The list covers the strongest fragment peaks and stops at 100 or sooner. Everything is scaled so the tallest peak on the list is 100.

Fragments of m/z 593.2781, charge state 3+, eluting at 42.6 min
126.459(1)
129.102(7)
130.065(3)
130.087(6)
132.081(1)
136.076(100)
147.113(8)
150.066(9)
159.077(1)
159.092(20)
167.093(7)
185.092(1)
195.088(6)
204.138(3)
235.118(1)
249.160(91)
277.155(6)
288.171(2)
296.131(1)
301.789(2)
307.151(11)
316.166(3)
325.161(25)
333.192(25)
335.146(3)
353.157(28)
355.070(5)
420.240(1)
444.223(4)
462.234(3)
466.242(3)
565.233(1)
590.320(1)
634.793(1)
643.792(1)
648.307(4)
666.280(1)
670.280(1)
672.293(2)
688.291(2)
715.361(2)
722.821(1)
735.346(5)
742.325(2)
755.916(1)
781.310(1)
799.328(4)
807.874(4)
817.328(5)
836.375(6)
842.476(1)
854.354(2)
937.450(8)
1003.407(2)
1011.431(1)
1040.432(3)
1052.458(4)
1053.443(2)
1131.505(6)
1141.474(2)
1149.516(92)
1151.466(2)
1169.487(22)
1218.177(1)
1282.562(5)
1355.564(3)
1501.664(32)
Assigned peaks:
147.113  y1
333.192  y2
462.234  y3
648.307  y4
735.346  y5
937.450  y7
1052.458  y8
1149.516  y9
643.792  y10(2+)
672.293  y11(2+)
722.821  y12(2+)
1501.664  y13
807.874  y14(2+)
277.155  b2
129.102  y1-H2O
130.087  y1-NH3
444.223  y3-H2O
1131.505  y9-H2O
634.793  y10-H2O(2+)
742.325  y13-H2O(2+)
316.166  b3-H2O
249.160  a2
159.077  int GT
167.093  int GH-CO
195.088  int GH
235.118  int HP
353.157  int GTGH
688.291  int PDTTSW
136.076  Imm-Y
159.092  Imm-W
Call: YIGTGHPDTTSWEWK [0.99]
Mods: none; Chemical formula: C82H112N20O25; Calculated mass: 1776.8107 Da; Error: +1.0 ppm; Backbone bonds with an ion: 13 of 14; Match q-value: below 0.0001; Precursor neutral mass: 1776.812 Da; Order taken from the database: none

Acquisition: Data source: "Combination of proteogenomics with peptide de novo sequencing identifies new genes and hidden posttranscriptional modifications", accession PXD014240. The sample is from Sordaria macrospora. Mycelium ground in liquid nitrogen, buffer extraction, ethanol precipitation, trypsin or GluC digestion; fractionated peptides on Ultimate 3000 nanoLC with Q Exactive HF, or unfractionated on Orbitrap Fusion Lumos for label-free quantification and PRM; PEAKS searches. The sample: strain: R19027 (wild type); genotype: wild type; genome: PRJNA391581; material: mycelium; time: 7 days; medium: BMM liquid medium; method: trypsin digestion, pH 8. Peptides were produced with trypsin as the protease.